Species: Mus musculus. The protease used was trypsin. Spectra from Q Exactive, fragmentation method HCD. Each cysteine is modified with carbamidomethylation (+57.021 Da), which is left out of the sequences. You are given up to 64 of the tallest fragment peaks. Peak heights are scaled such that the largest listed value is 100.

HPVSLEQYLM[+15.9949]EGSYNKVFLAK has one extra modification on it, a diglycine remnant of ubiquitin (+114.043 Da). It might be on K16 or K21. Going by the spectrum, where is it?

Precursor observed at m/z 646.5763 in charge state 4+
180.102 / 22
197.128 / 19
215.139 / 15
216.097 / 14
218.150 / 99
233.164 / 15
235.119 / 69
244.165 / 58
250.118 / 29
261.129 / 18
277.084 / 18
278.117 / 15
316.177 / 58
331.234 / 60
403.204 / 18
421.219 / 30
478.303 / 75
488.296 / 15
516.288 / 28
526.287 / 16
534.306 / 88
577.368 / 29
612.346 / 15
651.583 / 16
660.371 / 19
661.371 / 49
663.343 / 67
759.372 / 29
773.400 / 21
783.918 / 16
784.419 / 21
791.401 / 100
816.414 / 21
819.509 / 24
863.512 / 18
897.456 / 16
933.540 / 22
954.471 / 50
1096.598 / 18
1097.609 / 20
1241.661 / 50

The modification is on K16: HPVSLEQYLM[+15.9949]EGSYNK[+114.0429]VFLAK. It is K16, and not K21, that fits y2 at 218.150, y3 at 331.234 and y4 at 478.303.

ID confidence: 99%
Fragment annotation: b7 at 791.401, y2 at 218.150, b5 at 534.306, y4 at 478.303, b2 at 235.119, b6 at 663.343, y3 at 331.234, b3-H2O at 316.177, b8 at 954.471, b4 at 421.219, y5 at 577.368, b5-H2O at 516.288, y6 at 819.509, y7 at 933.540, b7-H2O at 773.400, y8 iso1 at 1097.609, int. PV at 197.128, b4-H2O at 403.204, y8 at 1096.598, int. M[+15.9949]E at 277.084, int. PVSLE at 526.287